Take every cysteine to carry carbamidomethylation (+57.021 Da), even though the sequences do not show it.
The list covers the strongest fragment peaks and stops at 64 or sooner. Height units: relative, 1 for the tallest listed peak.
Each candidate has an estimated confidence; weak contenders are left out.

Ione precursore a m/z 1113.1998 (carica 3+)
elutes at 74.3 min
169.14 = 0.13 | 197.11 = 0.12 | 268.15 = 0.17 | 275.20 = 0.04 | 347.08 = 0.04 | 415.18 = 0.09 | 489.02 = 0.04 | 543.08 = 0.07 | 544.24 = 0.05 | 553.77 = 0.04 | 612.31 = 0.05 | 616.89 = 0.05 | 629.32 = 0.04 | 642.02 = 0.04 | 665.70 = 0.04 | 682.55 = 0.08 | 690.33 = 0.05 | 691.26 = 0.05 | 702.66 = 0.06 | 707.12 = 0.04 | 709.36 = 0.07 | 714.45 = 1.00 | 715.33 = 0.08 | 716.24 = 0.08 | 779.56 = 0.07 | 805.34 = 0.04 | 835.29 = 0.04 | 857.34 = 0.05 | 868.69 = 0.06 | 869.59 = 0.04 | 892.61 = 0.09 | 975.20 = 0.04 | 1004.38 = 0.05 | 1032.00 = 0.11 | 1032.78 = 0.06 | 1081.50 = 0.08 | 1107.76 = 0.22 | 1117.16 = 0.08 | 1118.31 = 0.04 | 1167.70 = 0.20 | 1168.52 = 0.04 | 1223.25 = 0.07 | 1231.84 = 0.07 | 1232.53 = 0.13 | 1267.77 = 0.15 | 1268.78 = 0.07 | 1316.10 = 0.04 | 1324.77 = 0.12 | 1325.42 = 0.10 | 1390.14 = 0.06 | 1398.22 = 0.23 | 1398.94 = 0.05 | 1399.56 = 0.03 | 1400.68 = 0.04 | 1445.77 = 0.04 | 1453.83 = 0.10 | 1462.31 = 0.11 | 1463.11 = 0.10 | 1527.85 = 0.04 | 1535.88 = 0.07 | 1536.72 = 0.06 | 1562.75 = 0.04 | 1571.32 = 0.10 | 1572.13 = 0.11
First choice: PVAFQFNAETAVNNVYQNNDNRDVNEVQK
ID confidence: confident
Also possible: n/a
Modifications: none
Molecular formula: C143H217N43O50
Theoretical neutral mass: 3336.5759 Da
Precursor mass error: +0.5 ppm
Explained intensity: 38%
Cleavages seen: 13 of 28
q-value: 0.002
Protein's organism: Filifactor alocis
Observed mass: 3336.578 Da
Order not fixed by the main ion series: P1-V2, N13-V15, Y16-V27, Q28-K29
Fragment matches: 169.14 (a2) | 197.11 (b2) | 268.15 (b3) | 275.20 (y2) | 415.18 (b4) | 543.08 (b5) | 690.33 (b6) | 857.34 (b8-18) | 868.69 (y14(2+)) | 1032.00 (y17(2+)) | 1081.50 (y18(2+)) | 1117.16 (y19(2+)) | 1167.70 (y20(2+)) | 1232.53 (y21(2+)) | 1267.77 (y22(2+)) | 1324.77 (y23(2+)) | 1398.22 (y24(2+)) | 1462.31 (y25(2+)) | 1535.88 (y26(2+)) | 1571.32 (y27(2+))

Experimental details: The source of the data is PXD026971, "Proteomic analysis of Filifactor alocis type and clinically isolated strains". Sample species: Filifactor alocis. Sample details: material: cells; medium: fastidious anaerobe agar; time: 3 days; extract: tryptic digest (PreOmics iST). The peptides result from digestion with trypsin. Run on Orbitrap Fusion, fragmented with HCD. Fragment tolerance: 0.5 m/z.